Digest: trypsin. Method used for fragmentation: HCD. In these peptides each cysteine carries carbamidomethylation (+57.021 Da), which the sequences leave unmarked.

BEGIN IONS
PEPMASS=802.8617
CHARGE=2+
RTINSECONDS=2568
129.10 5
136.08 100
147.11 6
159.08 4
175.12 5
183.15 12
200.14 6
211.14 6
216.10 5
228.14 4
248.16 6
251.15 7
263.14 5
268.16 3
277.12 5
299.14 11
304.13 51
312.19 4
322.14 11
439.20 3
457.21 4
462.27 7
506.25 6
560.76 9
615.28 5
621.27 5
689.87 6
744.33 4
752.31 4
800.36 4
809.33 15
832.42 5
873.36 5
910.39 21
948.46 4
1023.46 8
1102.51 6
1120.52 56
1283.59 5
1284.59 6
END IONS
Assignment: GTYYPLTGMDEETK
Confidence: 0.99
Lower-ranked matches: none
Modified residues: none
Elemental formula: C70H105N15O26S
Monoisotopic mass: 1603.7076 Da
Precursor error: +0.8 ppm
Explained intensity: 79%
Bonds covered: 11 of 13
Measured neutral mass: 1603.709 Da
Peak assignments: 129.10 = y1-H2O | 136.08 = Imm-Y | 147.11 = y1 | 159.08 = b2 | 183.15 = internal PL-CO | 211.14 = internal PL | 248.16 = y2 | 304.13 = b3-H2O | 312.19 = internal PLT | 322.14 = b3 | 506.25 = y4 | 560.76 = y10^2 | 615.28 = internal PLTGMD | 621.27 = y5 | 752.31 = y6 | 809.33 = y7 | 910.39 = y8 | 1023.46 = y9 | 1102.51 = y10-H2O | 1120.52 = y10 | 1283.59 = y11 | 1284.59 = y11 iso1